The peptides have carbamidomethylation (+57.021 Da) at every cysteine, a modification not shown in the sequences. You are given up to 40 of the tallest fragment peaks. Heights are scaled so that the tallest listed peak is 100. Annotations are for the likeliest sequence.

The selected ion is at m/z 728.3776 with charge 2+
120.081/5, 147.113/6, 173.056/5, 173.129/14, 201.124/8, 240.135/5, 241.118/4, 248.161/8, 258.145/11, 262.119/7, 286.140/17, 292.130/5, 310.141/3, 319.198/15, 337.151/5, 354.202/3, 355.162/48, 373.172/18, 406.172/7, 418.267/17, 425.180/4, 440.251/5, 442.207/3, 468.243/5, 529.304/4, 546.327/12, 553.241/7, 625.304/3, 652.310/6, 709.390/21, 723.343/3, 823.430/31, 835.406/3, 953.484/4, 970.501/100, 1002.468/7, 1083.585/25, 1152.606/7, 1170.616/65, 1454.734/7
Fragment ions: 970.501 [y8], 1170.616 [y10], 355.162 [b4-H2O], 823.430 [y7], 1083.585 [y9], 709.390 [y6], 373.172 [b4], 286.140 [b3], 418.267 [y4], 319.198 [y3], 173.129 [internal IS-CO], 546.327 [y5], 258.145 [a3], 248.161 [y2], 201.124 [internal IS], 553.241 [internal FNYQ], 1152.606 [y10-H2O], 406.172 [internal NYQ], 262.119 [internal FN], 147.113 [y1], 173.056 [b2], 468.243 [b5-H2O], 292.130 [internal YQ], 120.081 [Imm-F], 425.180 [internal FNY], 529.304 [y5-NH3]
Best match: DGISIFNYQVATK
Confidence: 0.99
Lower-ranked matches: none in contention
Molecular formula: C66H102N16O21 | Theoretical neutral mass: 1454.7405 Da | Intensity explained: 88% | Cleavages seen: 11 of 12 | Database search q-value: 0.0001 | Order not fixed by the main ion series: D1-G2

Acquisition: The study covers Spodoptera frugiperda and Trichoplusia ni. Sample conditions: strain: High Five; material: cells; extract: tryptic peptides, high pH reversed-phase prefractionated; method: MaxQuant Andromeda peak list, HCD FTMS. Enzyme used for proteolysis: trypsin. Processing: isotope clusters collapsed and converted to charge 1; other peaks left as measured.